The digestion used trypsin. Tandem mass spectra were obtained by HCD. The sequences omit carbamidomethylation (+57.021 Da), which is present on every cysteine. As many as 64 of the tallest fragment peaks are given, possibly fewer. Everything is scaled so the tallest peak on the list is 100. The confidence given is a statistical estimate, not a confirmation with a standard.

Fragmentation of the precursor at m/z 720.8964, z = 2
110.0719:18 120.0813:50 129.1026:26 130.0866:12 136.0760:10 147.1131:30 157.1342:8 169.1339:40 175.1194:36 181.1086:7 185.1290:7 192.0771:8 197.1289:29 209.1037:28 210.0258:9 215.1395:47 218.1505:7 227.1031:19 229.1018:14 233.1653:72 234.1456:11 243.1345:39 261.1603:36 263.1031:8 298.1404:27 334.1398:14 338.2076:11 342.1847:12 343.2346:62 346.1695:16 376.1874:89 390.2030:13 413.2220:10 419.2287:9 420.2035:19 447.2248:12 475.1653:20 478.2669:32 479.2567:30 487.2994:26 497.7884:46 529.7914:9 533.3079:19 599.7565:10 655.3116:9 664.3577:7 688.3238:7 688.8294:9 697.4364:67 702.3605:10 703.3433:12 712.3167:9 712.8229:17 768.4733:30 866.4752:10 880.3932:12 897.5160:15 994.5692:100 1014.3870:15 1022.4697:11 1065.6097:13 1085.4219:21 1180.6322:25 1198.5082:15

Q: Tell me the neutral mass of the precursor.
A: It comes to 1439.778 Da, via (m/z − 1.00728) × 2.

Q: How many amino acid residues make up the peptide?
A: Its length is 13 residues.

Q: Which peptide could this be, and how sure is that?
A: LFDAPEAPLPSRK
Probability correct: 0.99

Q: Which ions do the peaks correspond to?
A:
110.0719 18 ?
120.0813 50 immonium F
129.1026 26 y_1-H2O
130.0866 12 y_1-NH3
136.0760 10 ?
147.1131 30 y_1
157.1342 8 ?
169.1339 40 ?
175.1194 36 ?
181.1086 7 ?
185.1290 7 ?
192.0771 8 ?
197.1289 29 ?
209.1037 28 ?
210.0258 9 ?
215.1395 47 ?
218.1505 7 ?
227.1031 19 int(PE)
229.1018 14 ?
233.1653 72 a_2
234.1456 11 ?
243.1345 39 ?
261.1603 36 b_2
263.1031 8 int(FD)
298.1404 27 int(APE)
334.1398 14 int(FDA)
338.2076 11 ?
342.1847 12 ?
343.2346 62 ?
346.1695 16 ?
376.1874 89 b_3
390.2030 13 ?
413.2220 10 ?
419.2287 9 a_4
420.2035 19 ?
447.2248 12 b_4
475.1653 20 ?
478.2669 32 ?
479.2567 30 ?
487.2994 26 y_4
497.7884 46 y_9 2+
529.7914 9 ?
533.3079 19 y_10 2+
599.7565 10 ?
655.3116 9 b_6-H2O
664.3577 7 y_12 2+
688.3238 7 ?
688.8294 9 ?
697.4364 67 y_6
702.3605 10 ?
703.3433 12 ?
712.3167 9 ?
712.8229 17 ?
768.4733 30 y_7
866.4752 10 ?
880.3932 12 ?
897.5160 15 y_8
994.5692 100 y_9
1014.3870 15 ?
1022.4697 11 ?
1065.6097 13 y_10
1085.4219 21 ?
1180.6322 25 y_11
1198.5082 15 ?

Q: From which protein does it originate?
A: Serine/threonine-protein kinase mTOR (MTOR, P42345), residues 1121 to 1133.

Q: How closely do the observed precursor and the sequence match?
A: Using the theoretical m/z of 720.8959, one obtains an error of +0.7 ppm.

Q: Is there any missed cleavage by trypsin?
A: 1 altogether: after R12.